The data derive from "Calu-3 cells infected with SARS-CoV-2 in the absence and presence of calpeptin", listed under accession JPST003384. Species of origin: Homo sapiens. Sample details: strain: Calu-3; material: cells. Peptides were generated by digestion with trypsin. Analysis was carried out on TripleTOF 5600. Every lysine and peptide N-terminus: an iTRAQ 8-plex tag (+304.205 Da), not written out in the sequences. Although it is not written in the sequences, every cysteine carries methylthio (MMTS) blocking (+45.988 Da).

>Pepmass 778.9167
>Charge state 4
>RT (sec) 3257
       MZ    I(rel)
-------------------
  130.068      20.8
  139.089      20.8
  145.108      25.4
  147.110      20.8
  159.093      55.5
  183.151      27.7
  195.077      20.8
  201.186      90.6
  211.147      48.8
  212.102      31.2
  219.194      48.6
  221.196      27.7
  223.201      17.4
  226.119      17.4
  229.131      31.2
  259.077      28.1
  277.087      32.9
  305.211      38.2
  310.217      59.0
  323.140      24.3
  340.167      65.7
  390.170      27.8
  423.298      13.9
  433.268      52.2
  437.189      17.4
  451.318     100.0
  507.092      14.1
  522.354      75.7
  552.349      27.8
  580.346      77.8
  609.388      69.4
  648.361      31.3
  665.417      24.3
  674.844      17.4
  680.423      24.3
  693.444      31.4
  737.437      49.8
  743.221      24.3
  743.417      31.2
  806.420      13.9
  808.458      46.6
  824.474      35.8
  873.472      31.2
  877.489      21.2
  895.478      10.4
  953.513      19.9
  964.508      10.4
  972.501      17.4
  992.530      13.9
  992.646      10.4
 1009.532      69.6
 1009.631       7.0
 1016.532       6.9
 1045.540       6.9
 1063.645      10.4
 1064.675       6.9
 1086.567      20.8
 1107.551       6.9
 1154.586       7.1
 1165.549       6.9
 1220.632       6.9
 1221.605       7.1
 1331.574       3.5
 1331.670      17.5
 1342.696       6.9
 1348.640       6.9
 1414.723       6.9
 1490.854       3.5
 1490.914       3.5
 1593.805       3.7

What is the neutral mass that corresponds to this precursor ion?
3111.638 Da, which is the difference m/z − 1.00728 multiplied by 4.

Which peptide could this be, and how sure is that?
1. QFIDSNPNQPLVILEM[Oxidation]ESGASAK 99%

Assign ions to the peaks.
  451.318 y1
  580.346 b2
  522.354 y2
  1009.532 b6
  609.388 y3
  433.268 b1
  737.437 y5
  808.458 b4
  305.211 whole tag
  824.474 y6
  390.170 int LEM[Oxidation]
  552.349 a2
  665.417 a3
  680.423 y4
  877.489 b5-H2O
  953.513 y7
  1331.670 b9-NH3
  423.298 int PLVI
  895.478 b5
  1220.632 b8
  1342.696 y10

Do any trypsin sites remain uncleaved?
It has none.